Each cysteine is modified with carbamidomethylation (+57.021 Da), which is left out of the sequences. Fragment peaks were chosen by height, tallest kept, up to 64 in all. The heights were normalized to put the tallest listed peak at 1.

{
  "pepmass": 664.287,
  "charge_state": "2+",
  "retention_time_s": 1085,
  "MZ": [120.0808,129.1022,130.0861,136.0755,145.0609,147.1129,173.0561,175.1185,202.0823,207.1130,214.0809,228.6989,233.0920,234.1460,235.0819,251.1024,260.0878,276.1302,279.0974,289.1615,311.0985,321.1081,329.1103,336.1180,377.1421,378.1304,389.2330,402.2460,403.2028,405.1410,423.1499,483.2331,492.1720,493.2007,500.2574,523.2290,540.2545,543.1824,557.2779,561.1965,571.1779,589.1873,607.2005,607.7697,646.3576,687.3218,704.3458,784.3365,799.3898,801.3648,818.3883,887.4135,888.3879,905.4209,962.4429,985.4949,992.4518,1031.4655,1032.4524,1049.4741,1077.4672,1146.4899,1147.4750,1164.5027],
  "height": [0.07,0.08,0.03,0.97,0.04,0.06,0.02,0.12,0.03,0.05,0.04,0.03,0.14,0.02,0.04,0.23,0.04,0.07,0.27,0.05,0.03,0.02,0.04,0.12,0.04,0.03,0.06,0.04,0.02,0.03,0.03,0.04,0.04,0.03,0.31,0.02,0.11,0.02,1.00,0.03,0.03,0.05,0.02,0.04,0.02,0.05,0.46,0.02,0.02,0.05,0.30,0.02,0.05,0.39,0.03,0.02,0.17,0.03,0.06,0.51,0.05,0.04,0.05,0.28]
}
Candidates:
#1 YDGSSNFGPNNR [99%]
Modified residues: none
Theoretical neutral mass: 1326.5589 Da
Share of listed intensity explained: 83%
Backbone bonds with an ion: 11 of 11
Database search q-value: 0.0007
Observed mass: 1326.559 Da
Assignments:
y5	557.2779
Imm-Y	136.0755
y10	1049.4741
y6	704.3458
y8	905.4209
y4	500.2574
y7	818.3883
y11	1164.5027
b2	279.0974
a2	251.1024
y9	992.4518
b3	336.1180
y1	175.1185
y5-NH3	540.2545
Imm-F	120.0808
y10-NH3	1032.4524
y11-NH3	1147.4750
y7-NH3	801.3648
y8-NH3	888.3879
y2	289.1615
y6-NH3	687.3218
y4-NH3	483.2331
b5-H2O	492.1720
internal DGS	260.0878
y11-H2O	1146.4899
internal GS	145.0609
b4-H2O	405.1410
b4	423.1499
y10-H2O	1031.4655
internal SN	202.0823
y3	403.2028
y8-H2O	887.4135
internal DG	173.0561
b6-NH3	607.2005

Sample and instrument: Protease for the digest: trypsin. Mass spectrometer Q Exactive HF, fragmentation HCD.